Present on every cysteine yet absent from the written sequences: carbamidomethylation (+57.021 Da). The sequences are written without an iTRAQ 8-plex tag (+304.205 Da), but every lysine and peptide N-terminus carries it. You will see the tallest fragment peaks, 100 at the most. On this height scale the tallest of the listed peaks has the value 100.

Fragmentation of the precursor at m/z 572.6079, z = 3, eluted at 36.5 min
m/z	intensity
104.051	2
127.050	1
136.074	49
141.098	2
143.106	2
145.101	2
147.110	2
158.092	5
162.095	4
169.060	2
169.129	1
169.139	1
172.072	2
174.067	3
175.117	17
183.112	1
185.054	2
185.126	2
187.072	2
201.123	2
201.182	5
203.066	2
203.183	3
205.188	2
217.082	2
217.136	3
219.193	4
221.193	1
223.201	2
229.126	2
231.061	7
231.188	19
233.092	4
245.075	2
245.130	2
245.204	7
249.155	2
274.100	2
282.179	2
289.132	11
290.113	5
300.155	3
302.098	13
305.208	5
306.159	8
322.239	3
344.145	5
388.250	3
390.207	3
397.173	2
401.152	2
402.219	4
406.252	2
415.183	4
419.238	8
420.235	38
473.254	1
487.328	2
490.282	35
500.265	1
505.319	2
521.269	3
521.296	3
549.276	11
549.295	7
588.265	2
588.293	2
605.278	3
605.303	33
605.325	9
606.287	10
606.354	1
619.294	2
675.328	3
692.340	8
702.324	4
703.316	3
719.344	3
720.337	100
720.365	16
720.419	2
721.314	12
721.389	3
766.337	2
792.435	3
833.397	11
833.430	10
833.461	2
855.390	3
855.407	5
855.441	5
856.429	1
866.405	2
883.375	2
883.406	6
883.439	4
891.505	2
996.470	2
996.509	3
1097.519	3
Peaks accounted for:
175.117 y1+
306.159 y2+
419.238 y3+
490.282 y4+
605.303 y5+
833.430 y7+
996.470 y8+
420.235 b1+
549.276 b2+
606.287 b3+
720.337 b4+
883.406 b5+
996.509 b6+
158.092 y1-NH3+
289.132 y2-NH3+
402.219 y3-NH3+
473.254 y4-NH3+
588.293 b3-H2O+
702.324 b4-H2O+
703.316 b4-NH3+
521.296 a2+
855.407 a5+
169.060 internal-EG-H2O
172.072 internal-GN
185.126 internal-AL
187.072 internal-EG
203.066 internal-DD-CO
217.136 internal-LM-CO
231.061 internal-DD
245.130 internal-LM
300.155 internal-DAL
302.098 internal-DDA
344.145 internal-LDD
104.051 immonium M
136.074 immonium Y
305.208 intact tag
Proposed peptides:
1. DEGNYLDDALMR: 99%
Formula: C65[13C]7H114N19[15N]O26S; Calculated monoisotopic mass: 1714.8139 Da; Backbone bonds with an ion: 11 of 11; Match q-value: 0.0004; Protein: Annexin (ANXA5, A0ABI7ZFW7); Location: 182-193; Organism: Felis catus; Measured neutral mass: 1714.802 Da

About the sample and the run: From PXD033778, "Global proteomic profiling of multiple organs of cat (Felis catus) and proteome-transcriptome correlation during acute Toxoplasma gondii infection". The sample was prepared from Felis catus. The digesting enzyme was trypsin. Acquired on TripleTOF 5600.